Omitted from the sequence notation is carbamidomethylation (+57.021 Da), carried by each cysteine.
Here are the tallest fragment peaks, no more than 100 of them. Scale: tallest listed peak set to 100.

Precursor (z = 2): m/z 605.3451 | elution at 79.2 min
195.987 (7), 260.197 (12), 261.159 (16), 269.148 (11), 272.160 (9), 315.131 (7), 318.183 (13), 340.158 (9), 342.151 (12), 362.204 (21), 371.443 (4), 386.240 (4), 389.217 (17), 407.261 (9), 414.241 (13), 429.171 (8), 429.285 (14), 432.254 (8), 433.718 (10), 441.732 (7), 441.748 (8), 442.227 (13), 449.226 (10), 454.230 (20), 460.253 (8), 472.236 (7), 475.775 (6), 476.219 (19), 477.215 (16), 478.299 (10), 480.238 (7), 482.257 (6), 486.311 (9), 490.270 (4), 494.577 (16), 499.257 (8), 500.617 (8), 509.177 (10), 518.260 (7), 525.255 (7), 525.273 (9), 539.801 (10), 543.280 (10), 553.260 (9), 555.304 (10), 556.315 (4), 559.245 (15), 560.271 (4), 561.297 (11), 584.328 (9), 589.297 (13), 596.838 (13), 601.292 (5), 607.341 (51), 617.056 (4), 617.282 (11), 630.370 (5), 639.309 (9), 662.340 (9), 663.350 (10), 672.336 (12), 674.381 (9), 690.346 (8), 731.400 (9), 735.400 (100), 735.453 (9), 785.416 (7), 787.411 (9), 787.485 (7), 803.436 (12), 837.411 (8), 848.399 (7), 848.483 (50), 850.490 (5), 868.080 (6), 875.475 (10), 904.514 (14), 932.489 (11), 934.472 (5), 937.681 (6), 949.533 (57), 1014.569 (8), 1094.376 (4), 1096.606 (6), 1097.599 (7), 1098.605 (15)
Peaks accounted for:
- y2+, 260.197
- b2+, 261.159
- internal TLG, 272.160
- b3+, 362.204
- y3+, 407.261
- y4+, 478.299
- y10-H2O++, 539.801
- p-NH3++, 596.838
- y5+, 607.341
- y7+, 735.400
- b8-H2O+, 785.416
- b8+, 803.436
- y8+, 848.483
- b9-H2O+, 932.489
- y9+, 949.533
- y10+, 1096.606
Interpretation: LFTLGAEAFLK
P(correct): 99%
Modified residues: none
Elemental formula: C59H92N12O15
Mass error: -4.0 ppm
Bonds covered: 8 of 10
Stretches of unproven order: G5-A6, L10-K11

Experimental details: The digestion used trypsin. Data were collected on timsTOF Pro.